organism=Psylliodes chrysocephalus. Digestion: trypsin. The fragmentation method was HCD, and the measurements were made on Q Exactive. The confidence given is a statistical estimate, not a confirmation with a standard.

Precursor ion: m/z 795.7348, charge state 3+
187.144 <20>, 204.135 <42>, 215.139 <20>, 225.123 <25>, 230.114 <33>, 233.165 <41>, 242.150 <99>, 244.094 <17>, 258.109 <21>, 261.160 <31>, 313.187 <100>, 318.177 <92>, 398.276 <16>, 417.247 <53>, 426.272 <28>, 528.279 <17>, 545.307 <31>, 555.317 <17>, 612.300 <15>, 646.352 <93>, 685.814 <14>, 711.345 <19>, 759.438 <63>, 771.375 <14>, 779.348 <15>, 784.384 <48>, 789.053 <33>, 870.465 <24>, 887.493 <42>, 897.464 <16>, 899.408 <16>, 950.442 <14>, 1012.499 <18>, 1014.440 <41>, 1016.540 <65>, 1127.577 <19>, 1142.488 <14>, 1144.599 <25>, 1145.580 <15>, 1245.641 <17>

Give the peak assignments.
204.135 y2
318.177 y3
417.247 y4
545.307 y5
646.352 y6
759.438 y7
887.493 y8
1016.540 y9
1144.599 y10
1245.641 y11
242.150 b2
313.187 b3
426.272 b4
555.317 b5
784.384 b7
897.464 b8
1012.499 b9
528.279 y5-NH3
870.465 y8-NH3
1127.577 y10-NH3
225.123 b2-NH3
398.276 a4
187.144 int LT-CO
215.139 int LT
230.114 int QT
244.094 int EN
258.109 int QE

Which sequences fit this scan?
#1 IQAIENDLDQTQEQLTQVNGK (99%)